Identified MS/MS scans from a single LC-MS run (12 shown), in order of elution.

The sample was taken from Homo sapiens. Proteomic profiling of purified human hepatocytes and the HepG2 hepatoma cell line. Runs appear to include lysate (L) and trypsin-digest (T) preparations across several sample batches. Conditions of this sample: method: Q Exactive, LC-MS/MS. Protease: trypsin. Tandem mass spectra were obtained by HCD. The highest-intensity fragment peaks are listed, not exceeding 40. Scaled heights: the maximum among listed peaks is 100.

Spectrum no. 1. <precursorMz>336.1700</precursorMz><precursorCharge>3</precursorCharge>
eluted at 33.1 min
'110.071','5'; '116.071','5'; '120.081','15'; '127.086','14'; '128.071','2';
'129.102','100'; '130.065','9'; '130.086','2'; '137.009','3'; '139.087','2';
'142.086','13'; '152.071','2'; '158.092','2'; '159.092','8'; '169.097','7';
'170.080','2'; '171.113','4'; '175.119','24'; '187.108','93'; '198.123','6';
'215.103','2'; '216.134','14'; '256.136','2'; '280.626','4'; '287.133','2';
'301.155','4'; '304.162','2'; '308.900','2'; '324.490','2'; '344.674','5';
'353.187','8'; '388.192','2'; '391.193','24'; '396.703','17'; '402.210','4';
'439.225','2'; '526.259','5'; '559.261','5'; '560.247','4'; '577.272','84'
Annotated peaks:
175.119 y1
304.162 y2
391.193 y3
577.272 y4
353.187 y5++
396.703 y6++
215.103 b2
158.092 y1-NH3
287.133 y2-NH3
559.261 y4-H2O
560.247 y4-NH3
280.626 y4-NH3++
344.674 y5-NH3++
388.192 y6-NH3++
187.108 a2
198.123 int(SK-H2O)
216.134 int(SK)
159.092 Imm-W
Ranked matches:
1. DVSKWSER, confident, 99%
Mass error: +0.2 ppm; Share of listed intensity explained: 60%; Precursor neutral mass: 1005.488 Da; Order taken from the database: D1-V2

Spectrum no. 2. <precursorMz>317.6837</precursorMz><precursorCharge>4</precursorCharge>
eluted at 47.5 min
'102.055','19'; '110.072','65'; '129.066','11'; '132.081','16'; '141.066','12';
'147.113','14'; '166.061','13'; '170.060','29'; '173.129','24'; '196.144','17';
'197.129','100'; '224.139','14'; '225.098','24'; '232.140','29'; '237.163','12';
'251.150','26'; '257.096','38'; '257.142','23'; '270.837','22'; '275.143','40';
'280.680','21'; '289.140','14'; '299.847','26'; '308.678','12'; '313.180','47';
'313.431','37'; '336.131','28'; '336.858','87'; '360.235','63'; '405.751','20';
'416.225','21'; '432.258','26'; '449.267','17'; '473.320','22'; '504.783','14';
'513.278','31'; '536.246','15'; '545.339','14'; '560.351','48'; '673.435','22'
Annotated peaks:
147.113 y1
360.235 y3
473.320 y4
237.163 y4++
560.351 y5
280.680 y5++
673.435 y6
405.751 y7++
270.837 y7+++
449.267 y8++
299.847 y8+++
504.783 y9-H2O++
224.139 b2-H2O
289.140 b5-H2O++
313.180 p-H2O++++
225.098 int(SH)
251.150 int(HL)
102.055 Imm-E
110.072 Imm-H
313.431 p-H2O++++ iso1
Ranked matches:
1. QLESHLSLGRK, confident, 99%
Mass error: +1.0 ppm; Share of listed intensity explained: 48%; Precursor neutral mass: 1266.706 Da; Order taken from the database: Q1-E3, G9-R10

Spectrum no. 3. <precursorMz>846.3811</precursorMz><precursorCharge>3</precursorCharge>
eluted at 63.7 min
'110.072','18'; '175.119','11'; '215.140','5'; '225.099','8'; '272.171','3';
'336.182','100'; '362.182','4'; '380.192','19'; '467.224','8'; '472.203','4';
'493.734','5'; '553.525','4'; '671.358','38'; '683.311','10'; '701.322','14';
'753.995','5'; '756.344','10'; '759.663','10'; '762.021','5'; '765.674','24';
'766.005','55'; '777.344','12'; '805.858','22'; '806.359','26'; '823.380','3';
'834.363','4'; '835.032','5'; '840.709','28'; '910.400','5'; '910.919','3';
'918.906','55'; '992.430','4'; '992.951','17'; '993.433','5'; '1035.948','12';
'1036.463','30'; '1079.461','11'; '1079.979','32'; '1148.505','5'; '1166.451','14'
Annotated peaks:
175.119 y1
671.358 y6
336.182 y6++
493.734 y9++
777.344 y16++
805.858 y17++
918.906 y19++
1035.948 y21++
765.674 y23+++
380.192 b3
467.224 b4
701.322 b6
910.400 y19-NH3++
362.182 b3-H2O
683.311 b6-H2O
1079.979 b22-H2O++
215.140 a2
840.709 p-NH3+++
225.099 int(HS)
110.072 Imm-H
766.005 y23+++ iso1
806.359 y17++ iso1
Ranked matches:
1. LEHSSFPEGPGPGSGDEAN[+0.9840]GPRGER, probable, 90%
Mass error: -0.0 ppm; Share of listed intensity explained: 78%; Precursor neutral mass: 2536.121 Da; Order taken from the database: L1-E2, S5-F6, P7-E8, P10-D16, E17-N19, G20-E24

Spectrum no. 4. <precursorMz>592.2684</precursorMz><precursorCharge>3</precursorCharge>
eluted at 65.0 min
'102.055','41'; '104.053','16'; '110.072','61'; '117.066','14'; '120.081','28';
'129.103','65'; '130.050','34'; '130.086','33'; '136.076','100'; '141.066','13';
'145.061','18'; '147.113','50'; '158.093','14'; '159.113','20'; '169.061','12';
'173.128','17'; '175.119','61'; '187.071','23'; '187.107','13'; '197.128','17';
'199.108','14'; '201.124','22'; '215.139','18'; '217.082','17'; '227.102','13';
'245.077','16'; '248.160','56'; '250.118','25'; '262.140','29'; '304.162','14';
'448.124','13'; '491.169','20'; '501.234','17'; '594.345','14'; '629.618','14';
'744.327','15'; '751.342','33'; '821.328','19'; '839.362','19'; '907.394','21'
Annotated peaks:
147.113 y1
248.160 y2
751.342 y13++
501.234 y13+++
187.071 b2
129.103 y1-H2O
130.086 y1-NH3
169.061 b2-H2O
102.055 a1
104.053 Imm-M
110.072 Imm-H
Ranked matches:
1. Q[+0.9840]GSPTEHEDVTVMDTK, probable, 85%
2. QGSPTEHEDVTVMDTK selected as M+1, unlikely, 5%
Mass error: +6.0 ppm; Share of listed intensity explained: 38%; Precursor neutral mass: 1773.783 Da; Order taken from the database: Q1-G2, P4-D14

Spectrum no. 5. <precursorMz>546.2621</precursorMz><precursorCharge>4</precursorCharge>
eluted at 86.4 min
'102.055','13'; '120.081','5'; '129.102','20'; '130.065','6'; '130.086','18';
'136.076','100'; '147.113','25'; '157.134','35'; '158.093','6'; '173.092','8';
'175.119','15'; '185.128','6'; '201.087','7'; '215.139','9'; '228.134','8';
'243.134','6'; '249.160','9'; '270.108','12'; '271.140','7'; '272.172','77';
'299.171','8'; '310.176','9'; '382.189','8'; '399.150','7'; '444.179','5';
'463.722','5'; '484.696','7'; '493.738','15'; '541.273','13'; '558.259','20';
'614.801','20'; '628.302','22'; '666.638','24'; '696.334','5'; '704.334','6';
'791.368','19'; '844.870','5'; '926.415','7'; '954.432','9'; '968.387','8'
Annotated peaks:
147.113 y1
310.176 y2
493.738 y8++
558.259 y9++
614.801 y10++
696.334 y11++
666.638 y16+++
704.334 y17+++
185.128 b2
628.302 b6
791.368 b7
954.432 b8
129.102 y1-H2O
130.086 y1-NH3
157.134 a2
215.139 int(LE-CO)
243.134 int(LE)
102.055 Imm-E
136.076 Imm-Y
Ranked matches:
1. AIDRGDYYLEGYRDNAYK, confident, 99%
Mass error: +3.0 ppm; Share of listed intensity explained: 62%; Precursor neutral mass: 2181.019 Da; Order taken from the database: D3-D6, G11-A16

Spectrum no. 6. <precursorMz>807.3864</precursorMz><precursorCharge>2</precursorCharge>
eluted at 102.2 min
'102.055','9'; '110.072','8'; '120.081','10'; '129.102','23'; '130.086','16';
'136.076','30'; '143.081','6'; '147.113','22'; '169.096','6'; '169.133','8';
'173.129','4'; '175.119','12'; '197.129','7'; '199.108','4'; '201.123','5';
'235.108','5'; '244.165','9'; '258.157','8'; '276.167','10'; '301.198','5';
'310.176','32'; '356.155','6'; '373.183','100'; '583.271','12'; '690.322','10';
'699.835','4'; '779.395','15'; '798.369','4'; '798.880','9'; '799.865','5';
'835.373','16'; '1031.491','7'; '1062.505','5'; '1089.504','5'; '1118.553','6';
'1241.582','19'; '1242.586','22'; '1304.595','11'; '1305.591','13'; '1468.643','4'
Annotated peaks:
147.113 y1
310.176 y2
583.271 y5
779.395 y7
1241.582 y10
258.157 b2
373.183 b3
835.373 b6
1031.491 b8
1304.595 b11
129.102 y1-H2O
130.086 y1-NH3
356.155 b3-NH3
169.133 int(PV-CO)
197.129 int(PV)
102.055 Imm-E
120.081 Imm-F
136.076 Imm-Y
1242.586 y10 iso1
1305.591 b11 iso1
Ranked matches:
1. RTN[+0.9840]WFEPVGSEYK, confident, 99%
Mass error: +3.8 ppm; Share of listed intensity explained: 76%; Precursor neutral mass: 1612.758 Da; Order taken from the database: R1-T2, W4-E6, P7-V8, G9-E11

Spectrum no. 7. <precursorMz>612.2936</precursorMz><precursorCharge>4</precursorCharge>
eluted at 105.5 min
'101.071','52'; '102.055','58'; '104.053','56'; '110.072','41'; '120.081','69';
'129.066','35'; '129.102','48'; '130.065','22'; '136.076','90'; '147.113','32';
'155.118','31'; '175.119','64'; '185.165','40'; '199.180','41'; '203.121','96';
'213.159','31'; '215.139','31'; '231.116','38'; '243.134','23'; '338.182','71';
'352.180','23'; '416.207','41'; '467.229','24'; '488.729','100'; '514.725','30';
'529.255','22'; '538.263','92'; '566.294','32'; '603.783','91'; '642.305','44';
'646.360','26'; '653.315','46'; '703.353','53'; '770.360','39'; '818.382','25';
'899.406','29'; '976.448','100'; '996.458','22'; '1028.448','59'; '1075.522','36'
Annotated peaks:
175.119 y1
338.182 y2
467.229 y3
566.294 y4
703.353 y5
352.180 y5++
818.382 y6
976.448 y8
488.729 y8++
1075.522 y9
538.263 y9++
603.783 y10++
653.315 y11++
129.066 b2
416.207 b4
642.305 b6
770.360 b7
899.406 b8
1028.448 b9
514.725 b9++
529.255 y9-H2O++
101.071 a2
185.165 int(LV-CO)
203.121 int(VM-CO)
213.159 int(LV)
215.139 int(EL-CO)
231.116 int(VM)
243.134 int(EL)
102.055 Imm-E
104.053 Imm-M
110.072 Imm-H
136.076 Imm-Y
Ranked matches:
1. GAMRPEQEELVMVGTN[+0.9840]HVEYR, confident, 99%
Mass error: +1.5 ppm; Share of listed intensity explained: 85%; Precursor neutral mass: 2445.145 Da; Order taken from the database: G1-A2, M3-R4, P5-E6, G14-T15

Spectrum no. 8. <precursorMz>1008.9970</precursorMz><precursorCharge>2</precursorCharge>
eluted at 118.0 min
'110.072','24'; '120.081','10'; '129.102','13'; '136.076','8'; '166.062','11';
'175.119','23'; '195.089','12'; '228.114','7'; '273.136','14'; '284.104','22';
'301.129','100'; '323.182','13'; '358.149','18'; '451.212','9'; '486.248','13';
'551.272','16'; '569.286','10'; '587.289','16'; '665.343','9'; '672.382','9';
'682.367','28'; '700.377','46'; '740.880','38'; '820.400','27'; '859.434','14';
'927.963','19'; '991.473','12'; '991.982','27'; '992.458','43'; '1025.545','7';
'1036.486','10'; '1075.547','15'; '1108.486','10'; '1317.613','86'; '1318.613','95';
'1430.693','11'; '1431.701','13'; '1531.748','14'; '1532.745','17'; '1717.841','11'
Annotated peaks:
175.119 y1
820.400 y6
992.458 y8
1317.613 y11
1430.693 y12
1531.748 y13
301.129 b2
358.149 b3
486.248 b4
587.289 b5
700.377 b6
1025.545 b9
569.286 b5-H2O
682.367 b6-H2O
273.136 a2
672.382 a6
195.089 int(HG)
323.182 int(HGK)
110.072 Imm-H
120.081 Imm-F
136.076 Imm-Y
1318.613 y11 iso1
1431.701 y12 iso1
1532.745 y13 iso1
Ranked matches:
1. YHGKTIPIDGDFFSYTR, confident, 99%
Mass error: +2.6 ppm; Share of listed intensity explained: 73%; Precursor neutral mass: 2015.979 Da; Order taken from the database: Y1-H2, P7-D9, G10-D11, F12-T16

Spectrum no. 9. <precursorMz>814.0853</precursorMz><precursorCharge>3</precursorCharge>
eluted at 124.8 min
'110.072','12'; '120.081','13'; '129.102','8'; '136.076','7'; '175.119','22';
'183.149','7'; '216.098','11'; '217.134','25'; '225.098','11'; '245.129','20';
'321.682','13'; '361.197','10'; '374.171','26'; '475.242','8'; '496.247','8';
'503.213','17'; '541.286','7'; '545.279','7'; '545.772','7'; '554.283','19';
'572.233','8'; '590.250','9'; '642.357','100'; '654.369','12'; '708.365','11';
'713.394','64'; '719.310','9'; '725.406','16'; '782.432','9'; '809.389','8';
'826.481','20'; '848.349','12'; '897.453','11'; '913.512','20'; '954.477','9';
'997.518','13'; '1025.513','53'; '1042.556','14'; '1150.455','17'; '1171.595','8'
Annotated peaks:
175.119 y1
642.357 y5
321.682 y5++
713.394 y6
826.481 y7
913.512 y8
1042.556 y9
1171.595 y10
708.365 y12++
541.286 b4
654.369 b5
725.406 b6
782.432 b7
897.453 b8
954.477 b9
1025.513 b10
997.518 a10
217.134 int(PF-CO)
245.129 int(PF)
374.171 int(PFE)
503.213 int(PFEE)
590.250 int(PFEES)
120.081 Imm-F
Ranked matches:
1. RQQQLAGN[+0.9840]GAPFEESLAPLQER, probable, 90%
Mass error: +8.1 ppm; Share of listed intensity explained: 75%; Precursor neutral mass: 2439.234 Da; Order taken from the database: R1-Q4, P11-F12, P18-E21

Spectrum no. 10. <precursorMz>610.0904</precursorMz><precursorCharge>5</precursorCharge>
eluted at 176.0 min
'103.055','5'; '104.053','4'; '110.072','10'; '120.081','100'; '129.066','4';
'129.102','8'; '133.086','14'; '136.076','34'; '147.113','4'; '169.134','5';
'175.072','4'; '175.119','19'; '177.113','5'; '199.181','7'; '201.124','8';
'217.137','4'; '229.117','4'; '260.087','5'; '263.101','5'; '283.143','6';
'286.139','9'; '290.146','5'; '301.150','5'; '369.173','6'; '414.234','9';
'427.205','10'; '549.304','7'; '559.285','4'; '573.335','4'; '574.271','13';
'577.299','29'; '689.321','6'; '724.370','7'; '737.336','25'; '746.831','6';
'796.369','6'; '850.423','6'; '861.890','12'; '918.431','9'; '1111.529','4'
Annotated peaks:
175.119 y1
290.146 y2
427.205 y3
574.271 y4
737.336 y5
369.173 y5++
850.423 y6
1111.529 y8
689.321 y10++
746.831 y11++
796.369 y12++
861.890 y13++
918.431 y14++
301.150 b3
414.234 b4
577.299 b5
724.370 b6
283.143 b3-H2O
559.285 b5-H2O
549.304 a5
201.124 int(DL-CO)
229.117 int(DL)
260.087 int(SGD)
286.139 int(GDL)
104.053 Imm-M
110.072 Imm-H
120.081 Imm-F
136.076 Imm-Y
Ranked matches:
1. KGDLYFNSGDLLMVDHENFIYFHDR selected as M+1, probable, 85%
2. KGDLYFN[+0.9840]SGDLLMVDHENFIYFHDR, unlikely, 5%
Share of listed intensity explained: 84%; Precursor neutral mass: 3045.416 Da (M+1 peak); Order taken from the database: K1-D3, N7-L11, H16-E17, N18-F19

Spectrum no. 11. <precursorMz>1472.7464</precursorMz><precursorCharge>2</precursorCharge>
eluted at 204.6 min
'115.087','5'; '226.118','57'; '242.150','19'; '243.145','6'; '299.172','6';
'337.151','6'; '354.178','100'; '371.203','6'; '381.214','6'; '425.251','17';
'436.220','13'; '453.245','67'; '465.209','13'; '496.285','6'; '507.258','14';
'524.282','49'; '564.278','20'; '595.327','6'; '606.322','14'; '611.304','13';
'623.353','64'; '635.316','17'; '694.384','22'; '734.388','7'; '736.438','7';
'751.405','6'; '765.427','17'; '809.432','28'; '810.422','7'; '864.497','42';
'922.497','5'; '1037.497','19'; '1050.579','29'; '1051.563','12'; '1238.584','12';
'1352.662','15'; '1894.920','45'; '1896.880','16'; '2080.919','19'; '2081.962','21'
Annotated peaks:
381.214 y3
611.304 y5
1037.497 y9
1238.584 y11
1894.920 y17
242.150 b2
595.327 b5
694.384 b6
765.427 b7
864.497 b8
1050.579 b9
299.172 int(QVA)
354.178 int(QPQ)
453.245 int(PQQV)
524.282 int(PQQVA)
623.353 int(PQQVAV)
Ranked matches:
1. IQPQQVAVWPTMVDINSPESLTEAYK, probable, 90%
Mass error: +3.2 ppm; Share of listed intensity explained: 60%; Precursor neutral mass: 2943.478 Da; Order taken from the database: I1-Q2, P3-Q5, P10-I15, N16-S17, P18-L21, T22-E23, A24-K26

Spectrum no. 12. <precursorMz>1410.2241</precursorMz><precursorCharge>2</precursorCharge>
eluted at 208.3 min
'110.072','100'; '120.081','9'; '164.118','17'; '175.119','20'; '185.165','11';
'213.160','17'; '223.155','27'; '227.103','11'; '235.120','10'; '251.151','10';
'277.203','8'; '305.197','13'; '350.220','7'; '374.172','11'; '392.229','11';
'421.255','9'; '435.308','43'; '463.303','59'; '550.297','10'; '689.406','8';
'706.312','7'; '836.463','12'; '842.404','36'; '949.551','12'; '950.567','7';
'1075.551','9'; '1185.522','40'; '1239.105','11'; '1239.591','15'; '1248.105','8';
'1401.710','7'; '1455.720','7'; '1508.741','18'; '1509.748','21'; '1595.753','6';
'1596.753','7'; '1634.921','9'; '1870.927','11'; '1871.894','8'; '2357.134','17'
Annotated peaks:
175.119 y1
421.255 y3
550.297 y4
842.404 y6
1185.522 y9
1508.741 y12
2357.134 y20
213.160 b2
463.303 b4
836.463 b7
949.551 b8
1634.921 b15
185.165 a2
435.308 a4
1401.710 p-NH3++
223.155 int(LH-CO)
227.103 int(PE)
235.120 int(HP)
251.151 int(LH)
374.172 int(PEF)
110.072 Imm-H
120.081 Imm-F
1509.748 y12 iso1
Ranked matches:
1. VILHPEFLSSTSPLLPMDYEEFVR, confident, 99%
Mass error: +3.0 ppm; Share of listed intensity explained: 77%; Precursor neutral mass: 2818.434 Da; Order taken from the database: V1-I2, L3-H4, P5-F7, S9-S12, P13-L15, P16-D18, Y19-E20, F22-V23